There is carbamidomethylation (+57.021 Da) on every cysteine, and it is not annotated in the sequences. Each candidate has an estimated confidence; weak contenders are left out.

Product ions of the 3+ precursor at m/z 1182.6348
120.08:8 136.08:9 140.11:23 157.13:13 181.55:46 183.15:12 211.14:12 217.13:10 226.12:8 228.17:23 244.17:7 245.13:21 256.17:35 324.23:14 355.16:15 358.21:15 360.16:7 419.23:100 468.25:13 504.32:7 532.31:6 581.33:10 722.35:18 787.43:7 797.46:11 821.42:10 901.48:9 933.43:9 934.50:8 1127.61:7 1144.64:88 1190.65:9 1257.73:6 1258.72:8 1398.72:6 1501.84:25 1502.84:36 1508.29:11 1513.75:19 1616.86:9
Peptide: K[+56.0262]AYLPQELLGKEGFDALDPFIPILVSNYNPK - 0.40
Precursor neutral mass: 3544.883 Da
Labelled peaks: b3 (419.23) | y10 (1144.64) | y13 isotope (1502.84) | b2 (256.17) | y13 (1501.84) | a2 (228.17) | int PF (245.13) | y6 (722.35) | y3 (358.21) | int PQE (355.16) | int IPI (324.23) | a1 (157.13) | int LPQE (468.25) | int LP-CO (183.15) | int LP (211.14) | y7 (821.42) | int PF-CO (217.13) | int PQELL (581.33) | y14 (1616.86) | imm Y (136.08) | imm F (120.08) | int PQ (226.12) | y8 (934.50) | y2 (244.17) | a4 (504.32) | int DPF (360.16) | y10-NH3 (1127.61) | b4 (532.31) | y11 (1257.73)

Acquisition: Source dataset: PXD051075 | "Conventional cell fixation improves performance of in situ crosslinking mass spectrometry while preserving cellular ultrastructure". The study covers Escherichia coli and Homo sapiens. Experimental condition: strain: A549; material: cells; treatment: no fixation; dose: 1 mM labeling reagent; time: 30 min labeling; medium: Ham's F-12K with 10% FBS. Proteins were digested with trypsin. Acquisition: HCD on Orbitrap Eclipse.